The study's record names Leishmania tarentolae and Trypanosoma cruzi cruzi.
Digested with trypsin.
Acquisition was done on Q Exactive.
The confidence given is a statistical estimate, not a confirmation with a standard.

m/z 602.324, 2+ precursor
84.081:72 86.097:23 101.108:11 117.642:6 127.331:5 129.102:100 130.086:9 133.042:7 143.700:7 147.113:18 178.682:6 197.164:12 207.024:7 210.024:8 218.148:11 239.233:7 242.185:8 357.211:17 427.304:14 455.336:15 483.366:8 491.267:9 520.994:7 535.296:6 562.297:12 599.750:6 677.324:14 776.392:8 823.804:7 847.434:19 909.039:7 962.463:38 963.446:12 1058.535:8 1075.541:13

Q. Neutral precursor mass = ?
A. 1202.633 Da, i.e. (m/z − 1.00728) × 2.

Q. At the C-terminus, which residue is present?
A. Residue: lysine (K).

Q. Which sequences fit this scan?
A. KLN(deam)AVDAC(cam)IAK
Chance of being right: 99%
Alternatives: n/a

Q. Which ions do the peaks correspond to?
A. Imm-K-NH3 at 84.081, Imm-L/I at 86.097, a1 at 101.108, y1-H2O at 129.102, y1-NH3 at 130.086, Imm-C(cam) at 133.042, y1 at 147.113, y2 at 218.148, b2 at 242.185, b3 at 357.211, y4 at 491.267, y5 at 562.297, y6 at 677.324, y7 at 776.392, y8 at 847.434, y9 at 962.463, y10 at 1075.541

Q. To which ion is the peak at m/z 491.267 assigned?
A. At m/z 491.267 the ion is y4, which denotes the last 4 residues (CIAK), charge 1+.

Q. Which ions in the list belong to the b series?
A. b2 and b3.

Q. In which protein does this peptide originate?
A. Uncharacterized protein (C3747_111g832c, A0A2V2WJ17, Trypanosoma cruzi), residues 30 to 40 (not unique: other genes encoding it, 1).

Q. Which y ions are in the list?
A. y1, y2, y4, y5, y6, y7, y8, y9 and y10.